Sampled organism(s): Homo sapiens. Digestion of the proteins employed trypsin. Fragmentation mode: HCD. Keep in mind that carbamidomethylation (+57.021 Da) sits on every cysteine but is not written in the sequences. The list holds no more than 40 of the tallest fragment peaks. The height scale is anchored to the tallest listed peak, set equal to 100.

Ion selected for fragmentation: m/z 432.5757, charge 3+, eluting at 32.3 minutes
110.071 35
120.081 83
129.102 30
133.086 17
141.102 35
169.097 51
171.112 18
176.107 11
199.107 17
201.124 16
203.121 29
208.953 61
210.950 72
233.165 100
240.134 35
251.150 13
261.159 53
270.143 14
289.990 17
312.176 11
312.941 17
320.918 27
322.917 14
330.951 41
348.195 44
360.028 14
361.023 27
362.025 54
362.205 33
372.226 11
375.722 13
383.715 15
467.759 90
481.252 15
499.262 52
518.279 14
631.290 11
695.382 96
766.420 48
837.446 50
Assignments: a2 = 233.165, y6 = 695.382, b9++ = 467.759, immonium F = 120.081, b2 = 261.159, y4 = 499.262, internal PA = 169.097, y8 = 837.446, y7 = 766.420, y6++ = 348.195, immonium H = 110.071, internal PAA = 240.134, internal PA-CO = 141.102, b3 = 362.205, y1-H2O = 129.102, internal TP-CO = 171.112, internal TP = 199.107, y7++ = 383.715, y4-H2O = 481.252, internal TPA = 270.143, b10++ = 518.279, y9+++ = 312.176
Top candidate: IFTPAAPVHTNK (very strong, 99%)
Modifications: none | Mass error: +1.5 ppm | Protein: Putative divalent cation/proton antiporter TMEM165 (TMEM165, Q9HC07) | Position in protein: 71-82 | Protein's organism: Homo sapiens | Measured neutral mass: 1294.705 Da | Order taken from the database: I1-F2, P7-V8, N11-K12